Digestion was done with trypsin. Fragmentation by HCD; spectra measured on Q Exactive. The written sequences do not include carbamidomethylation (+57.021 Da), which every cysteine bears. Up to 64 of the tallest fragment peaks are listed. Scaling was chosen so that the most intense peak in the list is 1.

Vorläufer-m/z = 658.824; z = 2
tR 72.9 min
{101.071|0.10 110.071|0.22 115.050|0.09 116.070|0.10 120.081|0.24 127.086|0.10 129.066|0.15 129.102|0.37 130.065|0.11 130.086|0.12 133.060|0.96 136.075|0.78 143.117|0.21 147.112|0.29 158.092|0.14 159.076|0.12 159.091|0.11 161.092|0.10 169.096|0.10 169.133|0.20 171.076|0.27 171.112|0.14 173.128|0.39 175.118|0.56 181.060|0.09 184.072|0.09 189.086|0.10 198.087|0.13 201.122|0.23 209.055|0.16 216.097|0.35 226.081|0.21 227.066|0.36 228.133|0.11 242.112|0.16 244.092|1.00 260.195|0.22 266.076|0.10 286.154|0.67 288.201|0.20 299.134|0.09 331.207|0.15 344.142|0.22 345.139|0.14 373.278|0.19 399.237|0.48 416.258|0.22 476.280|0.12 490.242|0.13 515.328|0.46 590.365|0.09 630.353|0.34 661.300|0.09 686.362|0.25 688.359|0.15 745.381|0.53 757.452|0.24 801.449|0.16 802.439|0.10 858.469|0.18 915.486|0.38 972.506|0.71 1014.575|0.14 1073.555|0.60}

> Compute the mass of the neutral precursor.
M = (m/z − 1.00728) × 2 = 1315.633 Da.

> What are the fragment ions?
175.118: y1, 288.201: y2, 416.258: y3, 515.328: y4, 630.353: y5, 745.381: y6, 858.469: y7, 915.486: y8, 972.506: y9, 1073.555: y10, 244.092: b2, 345.139: b3, 158.092: y1-NH3, 399.237: y3-NH3, 226.081: b2-H2O, 227.066: b2-NH3, 216.097: a2, 115.050: int. GG, 143.117: int. GL-CO, 159.076: int. TG, 171.112: int. GL, 228.133: int. VQ, 344.142: int. LDD, 101.071: imm Q

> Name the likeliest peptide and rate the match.
DQTGGLDDVQLR
Estimated probability: 99%
Next best: none

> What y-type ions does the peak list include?
y1, y2, y3, y4, y5, y6, y7, y8, y9 and y10.

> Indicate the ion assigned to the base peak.
m/z 244.092 is labelled b2, which refers to the first 2 residues (DQ), charge 1+.

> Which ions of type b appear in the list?
b2 and b3.

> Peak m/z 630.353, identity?
m/z 630.353 is labelled y5, which refers to the last 5 residues (DVQLR), charge 1+.